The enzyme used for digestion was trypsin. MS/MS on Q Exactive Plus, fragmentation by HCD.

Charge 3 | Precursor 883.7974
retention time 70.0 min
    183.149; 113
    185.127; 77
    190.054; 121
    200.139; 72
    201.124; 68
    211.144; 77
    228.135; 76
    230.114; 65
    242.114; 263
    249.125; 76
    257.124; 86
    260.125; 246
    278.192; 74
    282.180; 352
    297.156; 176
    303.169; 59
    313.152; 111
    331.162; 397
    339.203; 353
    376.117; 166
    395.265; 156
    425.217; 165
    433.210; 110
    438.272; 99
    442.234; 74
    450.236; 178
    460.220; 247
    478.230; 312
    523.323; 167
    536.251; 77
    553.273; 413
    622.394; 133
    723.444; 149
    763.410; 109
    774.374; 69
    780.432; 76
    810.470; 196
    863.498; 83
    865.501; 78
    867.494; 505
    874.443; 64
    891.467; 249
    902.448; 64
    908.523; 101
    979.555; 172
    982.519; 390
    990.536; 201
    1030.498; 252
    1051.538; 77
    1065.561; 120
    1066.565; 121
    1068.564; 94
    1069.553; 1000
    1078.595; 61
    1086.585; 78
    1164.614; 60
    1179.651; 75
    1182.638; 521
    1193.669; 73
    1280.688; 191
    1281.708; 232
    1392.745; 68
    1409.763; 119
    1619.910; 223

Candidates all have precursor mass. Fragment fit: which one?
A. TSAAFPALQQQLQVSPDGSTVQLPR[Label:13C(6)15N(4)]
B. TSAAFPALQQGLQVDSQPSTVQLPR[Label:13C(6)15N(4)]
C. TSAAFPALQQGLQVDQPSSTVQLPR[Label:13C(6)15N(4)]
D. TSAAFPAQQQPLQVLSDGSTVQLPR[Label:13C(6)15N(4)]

Answer: D (TSAAFPAQQQPLQVLSDGSTVQLPR[Label:13C(6)15N(4)]). Matches (b and y ions) = 13 for A, 11 for B, 11 for C and 20 for D.

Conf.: almost certain
Explained peaks: 183.149 int PL-CO | 185.127 y1 | 200.139 int QV-CO | 201.124 int LS | 211.144 int PL | 228.135 int QV | 230.114 int SAA | 242.114 b3-H2O | 257.124 int QQ | 260.125 b3 | 282.180 y2 | 297.156 int PAQ | 303.169 a4 | 313.152 b4-H2O | 331.162 b4 | 339.203 int QPL | 395.265 y3 | 425.217 int PAQQ | 438.272 int PLQV | 450.236 a5 | 460.220 b5-H2O | 478.230 b5 | 523.323 y4 | 553.273 int PAQQQ | 622.394 y5 | 723.444 y6 | 774.374 b8 | 810.470 y7 | 867.494 y8 | 982.519 y9 | 1030.498 b10 | 1051.538 y10-H2O | 1069.553 y10 | 1086.585 y20^2 | 1182.638 y11 | 1281.708 y12 | 1392.745 y13-NH3 | 1409.763 y13 | 1619.910 y15